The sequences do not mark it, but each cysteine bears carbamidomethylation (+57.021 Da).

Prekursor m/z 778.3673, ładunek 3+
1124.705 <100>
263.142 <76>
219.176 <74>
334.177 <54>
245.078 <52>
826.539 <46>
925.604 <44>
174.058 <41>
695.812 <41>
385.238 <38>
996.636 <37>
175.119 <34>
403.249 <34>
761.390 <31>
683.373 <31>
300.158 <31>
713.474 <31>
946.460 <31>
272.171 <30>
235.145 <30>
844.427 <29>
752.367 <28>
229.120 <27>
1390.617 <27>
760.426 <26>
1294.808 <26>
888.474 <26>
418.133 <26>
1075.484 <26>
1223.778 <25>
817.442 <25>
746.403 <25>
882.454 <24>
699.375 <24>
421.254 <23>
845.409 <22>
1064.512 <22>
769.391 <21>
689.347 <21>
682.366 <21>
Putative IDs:
#1 [+42.0106]-MEDLDALLSDLETTTSHM[+15.9949]PR (confidence 99%)
Calculated monoisotopic mass: 2332.0563 Da | Matched intensity: 26% | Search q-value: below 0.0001 | Source protein: Transforming growth factor beta-1-induced transcript 1 protein (TGFB1I1, O43294) | Position in protein: 1-20 | Organism: Homo sapiens
Peak annotations: 174.058 (b1), 175.119 (y1), 272.171 (y2), 300.158 (LDA internal), 418.133 (b3), 695.812 (y12++), 752.367 (y13++), 844.427 (y15++), 845.409 (y7), 946.460 (y8), 1075.484 (y9), 1390.617 (y12)

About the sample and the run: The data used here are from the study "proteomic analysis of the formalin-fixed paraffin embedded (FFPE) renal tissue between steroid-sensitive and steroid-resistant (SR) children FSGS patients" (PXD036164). The sample was sourced from Homo sapiens. Sample conditions: material: kidney biopsy, formalin-fixed paraffin-embedded; clinical group: focal segmental glomerulosclerosis (children). enzyme=trypsin. Note that the data were acquired on Q Exactive HF with HCD fragmentation.